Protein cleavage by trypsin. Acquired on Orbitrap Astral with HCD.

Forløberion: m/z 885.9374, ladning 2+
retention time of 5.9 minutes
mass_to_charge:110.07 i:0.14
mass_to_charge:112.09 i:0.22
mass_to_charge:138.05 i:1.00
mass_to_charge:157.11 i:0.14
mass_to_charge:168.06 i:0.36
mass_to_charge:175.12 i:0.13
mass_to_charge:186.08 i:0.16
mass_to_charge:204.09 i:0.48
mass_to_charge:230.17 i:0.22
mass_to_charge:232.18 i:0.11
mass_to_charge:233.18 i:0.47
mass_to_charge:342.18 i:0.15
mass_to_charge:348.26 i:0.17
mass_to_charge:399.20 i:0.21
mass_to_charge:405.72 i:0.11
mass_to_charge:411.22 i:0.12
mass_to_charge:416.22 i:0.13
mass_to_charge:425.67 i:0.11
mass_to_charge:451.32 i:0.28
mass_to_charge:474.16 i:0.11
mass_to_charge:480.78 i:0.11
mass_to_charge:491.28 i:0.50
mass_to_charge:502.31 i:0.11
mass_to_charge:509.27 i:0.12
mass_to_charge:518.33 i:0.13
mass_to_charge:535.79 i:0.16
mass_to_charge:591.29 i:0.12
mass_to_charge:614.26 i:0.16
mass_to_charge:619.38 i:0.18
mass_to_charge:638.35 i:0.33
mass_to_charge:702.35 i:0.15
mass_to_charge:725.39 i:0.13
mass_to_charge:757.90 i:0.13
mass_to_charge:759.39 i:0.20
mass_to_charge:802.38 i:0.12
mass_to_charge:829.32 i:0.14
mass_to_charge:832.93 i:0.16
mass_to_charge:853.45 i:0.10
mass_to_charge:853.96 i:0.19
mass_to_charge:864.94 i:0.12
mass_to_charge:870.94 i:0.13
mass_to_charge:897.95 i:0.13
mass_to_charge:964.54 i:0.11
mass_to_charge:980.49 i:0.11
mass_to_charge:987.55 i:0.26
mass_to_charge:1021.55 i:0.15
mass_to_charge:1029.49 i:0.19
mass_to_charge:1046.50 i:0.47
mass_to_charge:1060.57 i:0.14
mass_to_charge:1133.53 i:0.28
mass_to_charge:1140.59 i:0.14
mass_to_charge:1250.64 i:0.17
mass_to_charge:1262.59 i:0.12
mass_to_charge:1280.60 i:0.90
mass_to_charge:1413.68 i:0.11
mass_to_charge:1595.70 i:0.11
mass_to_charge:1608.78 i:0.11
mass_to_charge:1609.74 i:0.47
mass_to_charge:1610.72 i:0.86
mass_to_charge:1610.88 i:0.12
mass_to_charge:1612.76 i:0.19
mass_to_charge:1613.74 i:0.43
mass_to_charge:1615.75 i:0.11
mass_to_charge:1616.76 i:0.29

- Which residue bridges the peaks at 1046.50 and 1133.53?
  Gap of 87.03 observed, consistent with residue mass 87.03 for serine (S).

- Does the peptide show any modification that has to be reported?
  Yes, a TMTpro tag on the N-terminus.

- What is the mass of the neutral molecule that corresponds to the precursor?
  (m/z − 1.00728) × 2 = 1769.860 Da.

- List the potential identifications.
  {"(tmtpro)-ADFSPFGNSQGPSR": "99%"}

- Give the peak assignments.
  y12 1280.60 | b2 491.28 | y10 1046.50 | b3 638.35 | y11 1133.53 | imm R-NH3 112.09 | y4-NH3 399.20 | a1 348.26 | y3-NH3 342.18 | y1-H2O 157.11 | y1 175.12 | y4 416.22 | y8 802.38 | y12-H2O 1262.59

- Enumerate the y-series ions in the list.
  y1, y4, y8, y10, y11 and y12.